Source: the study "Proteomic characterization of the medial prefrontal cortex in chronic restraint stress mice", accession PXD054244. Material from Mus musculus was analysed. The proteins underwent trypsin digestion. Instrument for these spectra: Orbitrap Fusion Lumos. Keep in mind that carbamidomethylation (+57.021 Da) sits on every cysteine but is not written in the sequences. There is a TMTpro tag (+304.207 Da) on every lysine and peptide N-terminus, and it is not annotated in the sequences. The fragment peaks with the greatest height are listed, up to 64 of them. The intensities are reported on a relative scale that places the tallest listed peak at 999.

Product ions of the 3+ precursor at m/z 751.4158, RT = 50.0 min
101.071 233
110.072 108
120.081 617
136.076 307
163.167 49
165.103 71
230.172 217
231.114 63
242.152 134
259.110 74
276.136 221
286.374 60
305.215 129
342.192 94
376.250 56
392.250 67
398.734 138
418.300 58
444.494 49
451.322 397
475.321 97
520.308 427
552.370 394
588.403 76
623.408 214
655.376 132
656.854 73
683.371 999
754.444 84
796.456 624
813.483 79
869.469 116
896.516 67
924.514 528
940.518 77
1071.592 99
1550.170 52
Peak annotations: 683.371 -> b3+, 796.456 -> b4+, 120.081 -> imm F, 924.514 -> b5+, 520.308 -> b2+, 451.322 -> y1+, 552.370 -> y2+, 136.076 -> imm Y, 101.071 -> imm Q, 276.136 -> int. QF, 623.408 -> y3+, 242.152 -> int. LQ, 655.376 -> a3+, 305.215 -> tag ion, 869.469 -> y5+, 1071.592 -> b6+, 754.444 -> y4+, 940.518 -> y6+, 896.516 -> a5+, 392.250 -> b1+
Peptide: SQYLQFQLADMATK, 99%
Modifications: only the fixed ones | Formula: C89[13C]14H164N20[15N]4O29S | Bonds covered: 12 of 13 | Protein match: Isobutyryl-CoA dehydrogenase, mitochondrial (Acad8, Q9D7B6) | Location: 310-323